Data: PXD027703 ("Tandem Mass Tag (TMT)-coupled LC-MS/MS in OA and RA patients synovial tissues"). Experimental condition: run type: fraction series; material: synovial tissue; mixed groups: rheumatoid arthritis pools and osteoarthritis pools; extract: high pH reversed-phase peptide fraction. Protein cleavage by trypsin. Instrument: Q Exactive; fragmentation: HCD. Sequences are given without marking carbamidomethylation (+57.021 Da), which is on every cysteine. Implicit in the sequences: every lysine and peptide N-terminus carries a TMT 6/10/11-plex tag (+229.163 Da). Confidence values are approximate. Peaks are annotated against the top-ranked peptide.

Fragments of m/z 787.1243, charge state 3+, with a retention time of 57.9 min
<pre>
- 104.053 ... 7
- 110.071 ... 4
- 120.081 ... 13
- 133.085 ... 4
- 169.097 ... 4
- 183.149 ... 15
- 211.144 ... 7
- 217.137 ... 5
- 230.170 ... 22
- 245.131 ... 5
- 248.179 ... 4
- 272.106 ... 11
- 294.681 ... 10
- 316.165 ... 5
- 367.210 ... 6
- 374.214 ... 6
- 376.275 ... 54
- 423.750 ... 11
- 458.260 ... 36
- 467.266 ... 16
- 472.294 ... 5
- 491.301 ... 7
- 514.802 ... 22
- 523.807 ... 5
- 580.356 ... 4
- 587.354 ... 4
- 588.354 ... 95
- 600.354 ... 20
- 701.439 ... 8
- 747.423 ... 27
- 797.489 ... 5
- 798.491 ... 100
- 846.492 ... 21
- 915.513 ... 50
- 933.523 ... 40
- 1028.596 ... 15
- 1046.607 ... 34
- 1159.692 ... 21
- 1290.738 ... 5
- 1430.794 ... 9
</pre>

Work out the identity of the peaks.
376.275 y1 | 491.301 y2 | 588.354 y3 | 294.681 y3²⁺ | 701.439 y4 | 798.491 y5 | 472.294 b2 | 600.354 b3 | 747.423 b4 | 846.492 b5 | 933.523 b6 | 1046.607 b7 | 1159.692 b8 | 1290.738 b9 | 915.513 b6-H2O | 1028.596 b7-H2O | 1430.794 b11-H2O | 183.149 int(IP-CO) | 211.144 int(IP) | 217.137 int(LM-CO) | 245.131 int(LM) | 104.053 imm(M) | 120.081 imm(F) | 230.170 whole tag

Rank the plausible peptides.
LEQFVSILMASIPLPDK, probability 90%